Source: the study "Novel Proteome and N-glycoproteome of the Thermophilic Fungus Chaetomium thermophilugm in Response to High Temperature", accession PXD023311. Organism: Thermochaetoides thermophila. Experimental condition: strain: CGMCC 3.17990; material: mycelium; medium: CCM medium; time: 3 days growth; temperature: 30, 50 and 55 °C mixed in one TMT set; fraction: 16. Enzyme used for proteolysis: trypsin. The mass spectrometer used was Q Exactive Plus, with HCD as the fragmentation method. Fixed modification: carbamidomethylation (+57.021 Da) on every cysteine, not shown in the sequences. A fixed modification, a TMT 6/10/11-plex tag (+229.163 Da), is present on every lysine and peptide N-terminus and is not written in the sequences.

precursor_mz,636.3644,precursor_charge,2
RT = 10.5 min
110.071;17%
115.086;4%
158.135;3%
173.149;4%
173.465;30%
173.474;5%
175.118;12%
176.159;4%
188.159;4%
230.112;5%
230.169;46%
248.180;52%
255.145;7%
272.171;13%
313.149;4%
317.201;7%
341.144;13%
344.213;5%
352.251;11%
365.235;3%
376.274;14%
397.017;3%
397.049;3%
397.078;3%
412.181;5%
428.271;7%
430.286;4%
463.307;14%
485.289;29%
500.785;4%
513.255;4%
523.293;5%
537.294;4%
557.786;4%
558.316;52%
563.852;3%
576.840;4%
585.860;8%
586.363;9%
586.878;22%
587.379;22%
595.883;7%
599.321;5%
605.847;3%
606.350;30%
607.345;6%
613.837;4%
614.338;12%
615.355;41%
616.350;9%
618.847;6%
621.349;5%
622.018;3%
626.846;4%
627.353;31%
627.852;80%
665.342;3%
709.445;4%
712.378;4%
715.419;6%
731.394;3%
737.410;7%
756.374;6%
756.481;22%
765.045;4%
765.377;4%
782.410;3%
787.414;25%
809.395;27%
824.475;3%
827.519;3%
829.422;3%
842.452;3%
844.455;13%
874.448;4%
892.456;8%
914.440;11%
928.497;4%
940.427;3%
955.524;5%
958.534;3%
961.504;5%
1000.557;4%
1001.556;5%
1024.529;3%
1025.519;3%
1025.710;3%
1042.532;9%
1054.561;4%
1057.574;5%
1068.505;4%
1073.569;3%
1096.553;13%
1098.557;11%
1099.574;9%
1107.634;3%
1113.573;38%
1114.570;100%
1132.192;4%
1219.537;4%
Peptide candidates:
1. SIGEVERPR	99%
Elemental formula: C51[13C]4H95N16[15N]O17
Error: -4.2 ppm
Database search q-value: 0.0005
Matched peaks:
175.12 → y1
230.17 → cleaved tag
255.15 → y2-17
272.17 → y2
317.20 → b1
428.27 → y3
430.29 → b2
500.79 → b7^2
616.35 → b4
627.35 → precursor-18^2
627.85 → precursor-17^2
715.42 → b5
842.45 → y7
844.46 → b6
955.52 → y8
1000.56 → b7
1001.56 → b7 isotope